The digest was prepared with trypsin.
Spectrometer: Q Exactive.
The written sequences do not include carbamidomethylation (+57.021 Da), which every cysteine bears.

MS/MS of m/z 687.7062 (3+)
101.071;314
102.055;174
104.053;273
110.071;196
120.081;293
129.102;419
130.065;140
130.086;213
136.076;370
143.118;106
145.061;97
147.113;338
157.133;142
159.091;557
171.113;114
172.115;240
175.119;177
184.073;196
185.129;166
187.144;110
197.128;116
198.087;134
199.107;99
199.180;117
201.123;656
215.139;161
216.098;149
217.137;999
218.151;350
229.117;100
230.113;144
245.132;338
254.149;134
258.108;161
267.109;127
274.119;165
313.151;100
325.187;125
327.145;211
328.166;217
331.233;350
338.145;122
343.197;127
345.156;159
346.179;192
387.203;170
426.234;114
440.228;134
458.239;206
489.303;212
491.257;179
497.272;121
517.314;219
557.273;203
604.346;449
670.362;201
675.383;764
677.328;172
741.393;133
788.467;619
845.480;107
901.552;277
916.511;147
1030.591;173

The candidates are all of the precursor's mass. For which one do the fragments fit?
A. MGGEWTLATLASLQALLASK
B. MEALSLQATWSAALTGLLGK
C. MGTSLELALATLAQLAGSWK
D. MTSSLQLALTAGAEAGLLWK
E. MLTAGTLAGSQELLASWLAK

E: MLTAGTLAGSQELLASWLAK. How many b and y ions does each candidate match? 1 for A, 1 for B, 1 for C, 1 for D and 11 for E.

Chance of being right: 99%
Assignments:
imm. Q: 101.071
imm. E: 102.055
imm. M: 104.053
y1-H2O: 129.102
y1-NH3: 130.086
GS internal: 145.061
y1: 147.113
LA-CO internal: 157.133
imm. W: 159.091
LA internal: 185.129
LT-CO internal: 187.144
LT-H2O internal: 197.128
SQ-H2O internal: 198.087
y2-NH3: 201.123
LT internal: 215.139
SQ internal: 216.098
a2: 217.137
y2: 218.151
TAG internal: 230.113
b2: 245.132
QE internal: 258.108
SW internal: 274.119
ASW-H2O internal: 327.145
b3-H2O: 328.166
y3: 331.233
LTAG internal: 343.197
ASW internal: 345.156
b3: 346.179
SWL internal: 387.203
LASW internal: 458.239
y4: 517.314
b6-H2O: 557.273
y5: 604.346
b7-H2O: 670.362
y6: 675.383
b8-H2O: 741.393
y7: 788.467
y8: 901.552
y9: 1030.591